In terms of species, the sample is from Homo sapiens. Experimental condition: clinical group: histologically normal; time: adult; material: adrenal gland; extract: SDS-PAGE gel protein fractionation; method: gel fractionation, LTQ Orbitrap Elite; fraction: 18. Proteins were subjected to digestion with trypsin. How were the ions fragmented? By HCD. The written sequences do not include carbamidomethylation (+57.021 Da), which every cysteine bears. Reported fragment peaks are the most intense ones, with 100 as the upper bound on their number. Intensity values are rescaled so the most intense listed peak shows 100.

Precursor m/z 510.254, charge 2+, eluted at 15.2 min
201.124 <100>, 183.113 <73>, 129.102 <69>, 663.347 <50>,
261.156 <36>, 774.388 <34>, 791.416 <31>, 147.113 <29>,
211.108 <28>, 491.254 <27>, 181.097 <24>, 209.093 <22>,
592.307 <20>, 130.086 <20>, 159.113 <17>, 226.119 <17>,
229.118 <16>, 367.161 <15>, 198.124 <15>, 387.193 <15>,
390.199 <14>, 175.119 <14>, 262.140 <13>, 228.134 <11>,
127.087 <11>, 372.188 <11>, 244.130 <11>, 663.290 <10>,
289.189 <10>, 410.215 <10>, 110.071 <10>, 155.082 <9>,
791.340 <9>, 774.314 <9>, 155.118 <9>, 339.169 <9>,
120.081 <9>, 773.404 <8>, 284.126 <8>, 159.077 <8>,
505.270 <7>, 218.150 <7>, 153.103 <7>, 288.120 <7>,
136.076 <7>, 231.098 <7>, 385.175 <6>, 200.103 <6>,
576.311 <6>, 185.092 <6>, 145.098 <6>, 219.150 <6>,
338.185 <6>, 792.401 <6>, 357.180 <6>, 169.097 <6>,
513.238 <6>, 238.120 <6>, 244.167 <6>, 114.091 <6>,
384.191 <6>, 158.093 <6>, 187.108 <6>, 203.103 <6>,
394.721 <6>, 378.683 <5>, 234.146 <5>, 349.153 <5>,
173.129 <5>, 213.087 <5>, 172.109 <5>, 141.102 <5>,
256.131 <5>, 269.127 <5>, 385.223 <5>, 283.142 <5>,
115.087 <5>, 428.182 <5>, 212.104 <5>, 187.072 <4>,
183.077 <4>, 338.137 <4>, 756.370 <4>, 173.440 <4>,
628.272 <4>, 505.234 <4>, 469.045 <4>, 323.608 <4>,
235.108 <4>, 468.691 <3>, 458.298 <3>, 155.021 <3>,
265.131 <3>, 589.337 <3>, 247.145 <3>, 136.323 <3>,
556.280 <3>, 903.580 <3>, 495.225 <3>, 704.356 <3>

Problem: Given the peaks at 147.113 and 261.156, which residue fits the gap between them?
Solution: A gap of 114.043 fits asparagine (N), residue mass 114.043.

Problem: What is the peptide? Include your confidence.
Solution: [+42.0106]-SVQATTENK (confident, 99%)

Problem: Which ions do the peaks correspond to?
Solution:
y1-H2O 129.102
y1-NH3 130.086
y1 147.113
a2 201.124
b2-H2O 211.108
b2 229.118
y2-NH3 244.130
y2 261.156
b3-H2O 339.169
b3 357.180
y3-H2O 372.188
y7-H2O^2+ 387.193
y3 390.199

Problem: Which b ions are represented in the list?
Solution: b2 and b3.

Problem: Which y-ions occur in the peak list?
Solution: y1, y2 and y3.

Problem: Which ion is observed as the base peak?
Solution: Peak at m/z 201.124, assigned a2: the first 2 residues (SV), charge 1+, minus CO.